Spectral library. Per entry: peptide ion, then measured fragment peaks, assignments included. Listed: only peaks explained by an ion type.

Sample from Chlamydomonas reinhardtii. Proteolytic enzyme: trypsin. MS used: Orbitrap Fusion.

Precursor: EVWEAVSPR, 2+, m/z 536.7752
102.055 4 a1
159.091 100 immonium W
175.118 14 y1
201.123 70 a2
229.118 26 b2
255.145 12 y2-NH3
272.171 14 y2
342.177 4 y3-NH3
359.203 36 y3
387.166 9 int. WEA
397.184 11 b3-H2O
414.206 15 y7-NH3++
458.271 39 y4
526.226 11 b4-H2O
529.307 94 y5
640.338 14 y6-H2O
658.350 84 y6
844.429 66 y7
Assignment confidence: 99%

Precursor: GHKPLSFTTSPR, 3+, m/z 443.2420
120.081 33 immonium F
167.093 15 a2
175.119 16 y1
195.088 52 b2
201.123 9 int. LS
255.145 26 y2-NH3
272.171 17 y2
301.674 8 b6-H2O++
323.182 10 b3
342.177 6 y3-NH3
359.203 34 y3
384.213 7 b7++
437.238 20 prec-H2O+++
460.253 78 y4
561.299 100 y5
567.320 7 y10++
620.350 6 b6
708.368 26 y6
777.391 11 y7-H2O
795.400 17 y7
Assignment confidence: 99%

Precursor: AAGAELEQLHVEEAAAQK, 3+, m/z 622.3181
115.087 38 a2
129.066 10 int. AG
129.102 11 y1-H2O
143.082 32 b2
147.113 13 y1
200.103 41 b3
243.145 13 a4
258.108 15 int. EQ
258.145 11 y2-NH3
271.140 20 b4
275.171 15 y2
329.145 9 int. AGAE
346.208 15 y3
417.246 9 y4
491.752 10 y9++
500.237 8 int. ELEQ
603.317 15 y11-H2O++
612.322 15 y11++
667.838 15 y12-H2O++
676.845 35 y12++
724.381 13 y13-H2O++
733.385 60 y13++
746.370 16 y7
788.901 18 y14-H2O++
797.908 63 y14++
833.427 15 y15++
845.438 16 y8
861.937 84 y16++
862.438 100 y16++ isotope
897.457 10 y17++
982.496 24 y9
Assignment confidence: 99%